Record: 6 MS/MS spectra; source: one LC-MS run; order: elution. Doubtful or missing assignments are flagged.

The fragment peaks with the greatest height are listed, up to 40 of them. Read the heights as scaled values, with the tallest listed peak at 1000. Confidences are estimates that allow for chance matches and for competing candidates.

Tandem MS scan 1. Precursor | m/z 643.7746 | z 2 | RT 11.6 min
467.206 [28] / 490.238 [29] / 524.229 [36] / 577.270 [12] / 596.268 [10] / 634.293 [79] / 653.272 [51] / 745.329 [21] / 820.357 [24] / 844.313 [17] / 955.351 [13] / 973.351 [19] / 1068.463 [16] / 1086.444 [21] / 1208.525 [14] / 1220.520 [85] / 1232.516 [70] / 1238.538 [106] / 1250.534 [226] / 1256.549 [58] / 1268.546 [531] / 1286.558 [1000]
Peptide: SLLEGEGSSGGGGR and an aluminium ion in place of three protons (+23.958 Da), position not fixed by the fragments [low]
Peak assignments: 467.21 -> b4, 490.24 -> y6, 524.23 -> b5, 577.27 -> y7, 634.29 -> y8, 653.27 -> b6, 745.33 -> y9-H2O, 820.36 -> y10, 955.35 -> y11-H2O, 973.35 -> y11, 1086.44 -> y12, 1286.56 -> p

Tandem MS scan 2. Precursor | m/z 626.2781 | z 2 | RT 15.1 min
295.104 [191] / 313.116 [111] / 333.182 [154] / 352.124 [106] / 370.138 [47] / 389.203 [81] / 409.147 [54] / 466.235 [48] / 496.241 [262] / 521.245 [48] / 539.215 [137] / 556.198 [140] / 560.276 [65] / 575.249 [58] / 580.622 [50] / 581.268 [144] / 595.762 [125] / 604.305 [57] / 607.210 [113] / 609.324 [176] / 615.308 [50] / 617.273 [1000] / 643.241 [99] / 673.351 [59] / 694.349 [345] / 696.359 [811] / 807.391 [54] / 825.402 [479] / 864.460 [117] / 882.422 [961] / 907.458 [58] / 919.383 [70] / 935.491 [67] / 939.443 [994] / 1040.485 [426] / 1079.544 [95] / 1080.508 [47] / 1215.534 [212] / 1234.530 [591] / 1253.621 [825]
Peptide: GD(-h2o)GTGGESIYGEK [medium]; alternatively GDGT(-h2o)GGESIYGEK [very low]
The fragments leave the site open.
Peak assignments (best match): 295.10 -> b4-H2O, 313.12 -> b4, 333.18 -> y3, 352.12 -> b5-H2O, 370.14 -> b5, 409.15 -> b6-H2O, 496.24 -> y4, 556.20 -> b7, 609.32 -> y5, 617.27 -> p-H2O++, 643.24 -> b8, 696.36 -> y6, 807.39 -> y7-H2O, 825.40 -> y7, 882.42 -> y8, 919.38 -> b10, 939.44 -> y9, 1040.49 -> y10

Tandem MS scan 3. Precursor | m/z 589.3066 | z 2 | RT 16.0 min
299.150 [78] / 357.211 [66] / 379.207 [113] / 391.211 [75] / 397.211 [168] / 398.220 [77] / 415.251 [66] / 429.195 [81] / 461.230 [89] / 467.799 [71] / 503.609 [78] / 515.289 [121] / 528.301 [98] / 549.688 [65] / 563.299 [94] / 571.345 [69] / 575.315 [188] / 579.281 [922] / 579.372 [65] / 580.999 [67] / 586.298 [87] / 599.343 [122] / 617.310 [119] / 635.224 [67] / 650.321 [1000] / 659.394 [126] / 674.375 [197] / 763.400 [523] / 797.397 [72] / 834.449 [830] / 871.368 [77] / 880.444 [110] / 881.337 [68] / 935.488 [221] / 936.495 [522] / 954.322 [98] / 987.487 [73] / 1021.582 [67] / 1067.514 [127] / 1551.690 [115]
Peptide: ELTALAPSTM(ox)K [low]; alternatively ELTALAP(ox)STMK [very low]
The fragments leave the site open.
Peak assignments (best match): 357.21 -> internal TALA, 397.21 -> b4-H2O, 528.30 -> b5, 571.35 -> a6, 579.28 -> y5, 599.34 -> b6, 650.32 -> y6, 763.40 -> y7, 834.45 -> y8, 935.49 -> y9

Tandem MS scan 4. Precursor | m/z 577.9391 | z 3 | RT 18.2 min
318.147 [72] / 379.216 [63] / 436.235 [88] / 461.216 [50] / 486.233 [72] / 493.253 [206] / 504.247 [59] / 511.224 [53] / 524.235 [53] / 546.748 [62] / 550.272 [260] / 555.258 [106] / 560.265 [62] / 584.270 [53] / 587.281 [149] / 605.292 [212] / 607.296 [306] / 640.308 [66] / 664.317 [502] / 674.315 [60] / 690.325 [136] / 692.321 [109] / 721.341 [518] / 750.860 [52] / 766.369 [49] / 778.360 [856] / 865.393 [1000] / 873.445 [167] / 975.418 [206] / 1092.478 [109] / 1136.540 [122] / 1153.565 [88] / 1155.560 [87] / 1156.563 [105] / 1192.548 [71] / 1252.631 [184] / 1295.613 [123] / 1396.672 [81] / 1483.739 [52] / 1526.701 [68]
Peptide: TSFTSVSR(cit)SGGGGGGGFGR [fairly high]
Formula: C71H110N24O27 | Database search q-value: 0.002 | Protein's organism: Homo sapiens | Order not shown by the fragments: T1-F3, S7-R8, G16-R19
Peak assignments: 318.15 -> b3-H2O, 436.24 -> y4, 493.25 -> y5, 524.24 -> b5, 546.75 -> y13-NH3++, 550.27 -> y6, 555.26 -> y13++, 605.29 -> b6-H2O, 607.30 -> y7, 664.32 -> y8, 690.33 -> y16-NH3++, 692.32 -> b7-H2O, 721.34 -> y9, 778.36 -> y10, 865.39 -> y11, 1092.48 -> y13-NH3, 1295.61 -> y15, 1396.67 -> y16, 1526.70 -> y17-NH3

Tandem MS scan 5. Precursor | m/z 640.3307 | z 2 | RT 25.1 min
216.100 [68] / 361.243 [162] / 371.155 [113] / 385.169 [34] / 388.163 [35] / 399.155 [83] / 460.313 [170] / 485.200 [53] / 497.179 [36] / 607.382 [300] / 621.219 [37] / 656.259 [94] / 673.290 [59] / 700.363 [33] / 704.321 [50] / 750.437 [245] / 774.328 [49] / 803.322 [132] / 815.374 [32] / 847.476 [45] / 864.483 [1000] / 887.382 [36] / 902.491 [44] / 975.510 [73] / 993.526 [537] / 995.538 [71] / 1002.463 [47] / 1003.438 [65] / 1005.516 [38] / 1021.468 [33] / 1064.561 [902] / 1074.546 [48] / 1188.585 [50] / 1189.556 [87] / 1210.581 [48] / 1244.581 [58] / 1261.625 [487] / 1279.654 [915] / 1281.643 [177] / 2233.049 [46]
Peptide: TNAENE(me)FVTIK [fairly high]
Formula: C56H90N14O20 | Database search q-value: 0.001 | Protein's organism: Homo sapiens | Order not shown by the fragments: T1-N2, T9-K11
Peak assignments: 216.10 -> b2, 361.24 -> y3, 399.16 -> b4-NH3, 460.31 -> y4, 607.38 -> y5, 656.26 -> b6-NH3, 750.44 -> y6, 803.32 -> b7-NH3, 864.48 -> y7, 975.51 -> y8-H2O, 993.53 -> y8, 1002.46 -> b9-H2O, 1003.44 -> b9-NH3, 1064.56 -> y9, 1279.65 -> p

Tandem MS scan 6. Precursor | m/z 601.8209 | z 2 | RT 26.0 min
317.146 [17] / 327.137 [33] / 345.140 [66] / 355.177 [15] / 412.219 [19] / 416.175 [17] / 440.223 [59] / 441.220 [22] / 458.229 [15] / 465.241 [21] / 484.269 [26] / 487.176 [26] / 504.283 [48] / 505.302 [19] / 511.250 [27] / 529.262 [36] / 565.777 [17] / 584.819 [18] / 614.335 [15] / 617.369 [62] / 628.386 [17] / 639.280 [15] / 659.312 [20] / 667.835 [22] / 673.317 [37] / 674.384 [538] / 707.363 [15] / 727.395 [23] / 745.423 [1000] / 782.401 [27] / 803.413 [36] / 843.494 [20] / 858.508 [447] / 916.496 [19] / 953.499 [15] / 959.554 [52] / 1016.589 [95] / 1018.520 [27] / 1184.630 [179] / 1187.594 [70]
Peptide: DAGTIAGLTVQ(deam)R [fairly high]
Formula: C50H87N15O19 | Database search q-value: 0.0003 | Order not shown by the fragments: D1-A2, T9-R12
Peak assignments: 317.15 -> a4, 345.14 -> b4, 458.23 -> b5, 504.28 -> y4, 511.25 -> b6-H2O, 529.26 -> b6, 617.37 -> y5, 674.38 -> y6, 745.42 -> y7, 782.40 -> b9-H2O, 858.51 -> y8, 959.55 -> y9, 1016.59 -> y10

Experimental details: The sample under study is from Phytophthora nicotianae. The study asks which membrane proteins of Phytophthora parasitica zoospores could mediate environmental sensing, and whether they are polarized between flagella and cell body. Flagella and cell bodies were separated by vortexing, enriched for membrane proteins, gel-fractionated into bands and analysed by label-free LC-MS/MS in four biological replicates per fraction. Sample conditions: material: zoospore cell body membrane fraction; time: zoospore stage; medium: V8 liquid medium, then 2% water agar for 7 days, zoospores released in water; extract: membrane-enriched (Mem-PER), SDS-PAGE gel band in-gel tryptic digest. Proteolysis: trypsin. The experiment used timsTOF Pro as its mass spectrometer.